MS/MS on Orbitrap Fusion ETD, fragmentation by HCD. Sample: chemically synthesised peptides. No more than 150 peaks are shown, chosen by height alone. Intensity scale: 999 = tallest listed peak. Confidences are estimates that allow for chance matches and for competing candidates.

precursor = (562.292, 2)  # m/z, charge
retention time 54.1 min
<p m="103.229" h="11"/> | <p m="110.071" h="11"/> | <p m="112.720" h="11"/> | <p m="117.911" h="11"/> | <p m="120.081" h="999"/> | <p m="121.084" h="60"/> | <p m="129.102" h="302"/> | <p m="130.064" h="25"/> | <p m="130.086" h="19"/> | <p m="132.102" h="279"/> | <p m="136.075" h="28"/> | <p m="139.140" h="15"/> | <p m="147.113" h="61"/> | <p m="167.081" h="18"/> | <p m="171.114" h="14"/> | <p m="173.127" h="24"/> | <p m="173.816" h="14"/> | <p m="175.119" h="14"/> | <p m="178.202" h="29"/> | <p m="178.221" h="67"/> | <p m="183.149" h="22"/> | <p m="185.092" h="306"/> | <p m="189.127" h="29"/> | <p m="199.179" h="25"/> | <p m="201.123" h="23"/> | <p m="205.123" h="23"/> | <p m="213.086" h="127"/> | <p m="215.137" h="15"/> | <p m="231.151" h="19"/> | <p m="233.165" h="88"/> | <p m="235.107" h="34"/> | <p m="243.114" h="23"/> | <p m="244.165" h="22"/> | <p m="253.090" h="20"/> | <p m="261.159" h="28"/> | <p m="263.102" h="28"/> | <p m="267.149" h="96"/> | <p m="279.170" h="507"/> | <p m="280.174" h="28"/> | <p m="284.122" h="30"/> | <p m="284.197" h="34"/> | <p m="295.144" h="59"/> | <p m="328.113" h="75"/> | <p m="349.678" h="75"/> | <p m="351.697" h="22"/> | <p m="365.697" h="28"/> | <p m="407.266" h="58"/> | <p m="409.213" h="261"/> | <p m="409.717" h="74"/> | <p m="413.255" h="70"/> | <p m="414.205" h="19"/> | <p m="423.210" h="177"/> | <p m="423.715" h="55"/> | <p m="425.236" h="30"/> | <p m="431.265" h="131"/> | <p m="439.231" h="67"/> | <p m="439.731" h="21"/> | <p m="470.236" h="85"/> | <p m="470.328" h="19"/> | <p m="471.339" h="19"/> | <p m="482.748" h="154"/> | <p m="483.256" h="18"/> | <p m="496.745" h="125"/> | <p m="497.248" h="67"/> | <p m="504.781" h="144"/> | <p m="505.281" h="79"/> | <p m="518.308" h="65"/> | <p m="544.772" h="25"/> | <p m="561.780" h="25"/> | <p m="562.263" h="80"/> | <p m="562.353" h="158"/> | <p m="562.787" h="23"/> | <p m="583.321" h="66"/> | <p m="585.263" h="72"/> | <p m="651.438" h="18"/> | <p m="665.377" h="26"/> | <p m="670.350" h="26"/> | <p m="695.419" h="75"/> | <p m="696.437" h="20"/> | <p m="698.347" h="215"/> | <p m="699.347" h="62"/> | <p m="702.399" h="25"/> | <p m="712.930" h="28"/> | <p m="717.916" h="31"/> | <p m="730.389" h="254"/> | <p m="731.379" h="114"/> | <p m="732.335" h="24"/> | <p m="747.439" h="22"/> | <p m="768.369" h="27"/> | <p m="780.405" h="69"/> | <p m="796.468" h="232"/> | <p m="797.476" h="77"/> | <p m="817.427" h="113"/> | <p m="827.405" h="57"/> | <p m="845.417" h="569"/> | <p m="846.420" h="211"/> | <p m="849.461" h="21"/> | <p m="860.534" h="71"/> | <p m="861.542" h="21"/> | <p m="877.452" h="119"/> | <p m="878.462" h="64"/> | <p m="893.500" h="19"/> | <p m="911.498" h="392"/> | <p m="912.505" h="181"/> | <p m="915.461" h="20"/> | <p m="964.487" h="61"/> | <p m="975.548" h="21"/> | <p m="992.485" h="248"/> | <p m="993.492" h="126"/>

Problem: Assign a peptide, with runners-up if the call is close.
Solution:
1. DPDTRLFFL, 0.99

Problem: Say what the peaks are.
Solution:
  120.081 imm(F)
  121.084 imm(F) 13C
  132.102 y1
  185.092 a2
  213.086 b2
  261.159 y2-18
  267.149 int(FF-28)
  279.170 y2
  280.174 y2 13C
  295.144 int(FF)
  328.113 b3
  349.678 b6^2+
  414.205 b7-18^2+
  423.210 b7^2+
  423.715 b7^2+ 13C
  470.236 int(PDTR)
  496.745 b8^2+
  497.248 b8^2+ 13C
  504.781 y8^2+
  505.281 y8^2+ 13C
  518.308 int(TRLF)
  583.321 int(PDTRL)
  585.263 b5
  670.350 a6
  695.419 y5
  698.347 b6
  699.347 b6 13C
  730.389 int(PDTRLF)
  731.379 int(PDTRLF) 13C
  796.468 y6
  797.476 y6 13C
  817.427 a7
  827.405 b7-18
  845.417 b7
  846.420 b7 13C
  911.498 y7
  912.505 y7 13C
  964.487 a8
  992.485 b8
  993.492 b8 13C

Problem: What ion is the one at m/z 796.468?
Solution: m/z 796.468 is assigned as y6, that is, the last 6 residues (TRLFFL), charge 1+.

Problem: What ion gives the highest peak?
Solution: The peak at m/z 120.081 is the ion imm(F), which here means the immonium ion of phenylalanine.

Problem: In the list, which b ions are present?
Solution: b2, b3, b5, b6, b7 and b8.

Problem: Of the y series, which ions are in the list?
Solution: y1, y2, y5, y6, y7 and y8.